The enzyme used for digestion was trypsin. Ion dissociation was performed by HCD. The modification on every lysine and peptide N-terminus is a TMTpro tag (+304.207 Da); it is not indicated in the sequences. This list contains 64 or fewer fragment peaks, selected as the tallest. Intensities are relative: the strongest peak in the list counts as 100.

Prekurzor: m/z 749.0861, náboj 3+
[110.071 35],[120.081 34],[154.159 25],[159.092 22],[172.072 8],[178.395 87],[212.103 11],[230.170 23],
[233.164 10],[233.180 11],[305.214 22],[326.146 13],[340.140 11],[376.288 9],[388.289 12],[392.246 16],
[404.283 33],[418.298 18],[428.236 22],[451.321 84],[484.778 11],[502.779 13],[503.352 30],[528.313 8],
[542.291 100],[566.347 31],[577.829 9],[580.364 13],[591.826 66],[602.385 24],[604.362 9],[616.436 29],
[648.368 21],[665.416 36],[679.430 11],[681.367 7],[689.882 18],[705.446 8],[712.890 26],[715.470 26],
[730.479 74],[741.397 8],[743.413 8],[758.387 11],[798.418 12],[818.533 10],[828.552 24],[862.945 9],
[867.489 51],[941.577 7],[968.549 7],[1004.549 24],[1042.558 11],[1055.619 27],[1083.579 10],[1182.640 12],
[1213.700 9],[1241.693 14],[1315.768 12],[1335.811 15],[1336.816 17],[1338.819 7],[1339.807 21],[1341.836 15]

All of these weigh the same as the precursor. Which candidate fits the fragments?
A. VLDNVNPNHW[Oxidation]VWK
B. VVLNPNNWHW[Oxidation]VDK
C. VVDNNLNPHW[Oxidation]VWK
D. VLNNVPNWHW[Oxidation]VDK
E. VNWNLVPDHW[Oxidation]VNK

B - VVLNPNNWHW[Oxidation]VDK. Matching the b and y ions to the spectrum gives 2 for A, 15 for B, 3 for C, 11 for D and 2 for E.

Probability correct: 0.90
Marked peaks:
ion	m/z
y1	451.321
y2	566.347
y3	665.416
y4	867.489
y5	1004.549
y5^2+	502.779
y9^2+	758.387
b1	404.283
b2	503.352
b3	616.436
b4	730.479
b6	941.577
b7	1055.619
b8	1241.693
b9^2+	689.882
y11-H2O^2+	862.945
b9-NH3^2+	681.367
a1	376.288
a8	1213.700
precursor-NH3^3+	743.413
int NP	212.103
int NPN	326.146
int HW[Oxidation]	340.140
imm(H)	110.071
imm(W)	159.092
intact tag	305.214